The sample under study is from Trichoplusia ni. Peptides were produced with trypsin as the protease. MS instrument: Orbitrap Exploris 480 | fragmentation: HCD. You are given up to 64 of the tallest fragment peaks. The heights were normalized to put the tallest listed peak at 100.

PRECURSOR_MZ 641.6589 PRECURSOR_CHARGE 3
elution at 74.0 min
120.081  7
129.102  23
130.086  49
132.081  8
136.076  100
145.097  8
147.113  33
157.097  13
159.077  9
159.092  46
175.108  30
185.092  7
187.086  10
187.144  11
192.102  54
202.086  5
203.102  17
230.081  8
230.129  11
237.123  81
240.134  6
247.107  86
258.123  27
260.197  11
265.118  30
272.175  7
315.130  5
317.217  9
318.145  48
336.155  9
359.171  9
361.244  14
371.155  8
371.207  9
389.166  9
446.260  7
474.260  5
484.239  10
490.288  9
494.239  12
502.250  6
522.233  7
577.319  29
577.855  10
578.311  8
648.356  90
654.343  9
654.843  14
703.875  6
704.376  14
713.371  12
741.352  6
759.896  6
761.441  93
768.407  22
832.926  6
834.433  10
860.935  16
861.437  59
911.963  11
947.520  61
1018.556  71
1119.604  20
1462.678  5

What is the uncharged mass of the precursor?
M = (m/z − 1.00728) × 3 = 1921.955 Da.

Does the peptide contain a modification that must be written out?
No modification to report.

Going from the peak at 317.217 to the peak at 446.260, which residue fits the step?
Difference 129.043, in line with glutamate (E) (residue mass 129.043).

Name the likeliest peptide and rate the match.
#1 TTGEQVAARWTFEEGIK: 99%

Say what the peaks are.
120.08 imm(F)
129.10 y1-H2O
130.09 y1-NH3
147.11 y1
159.09 imm(W)
175.11 a2
185.09 b2-H2O
203.10 b2
260.20 y2
317.22 y3
371.16 b4-H2O
389.17 b4
446.26 y4
654.34 y11^2
654.84 y11^2+i
703.88 y12^2
860.94 y15^2

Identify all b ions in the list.
b2 and b4.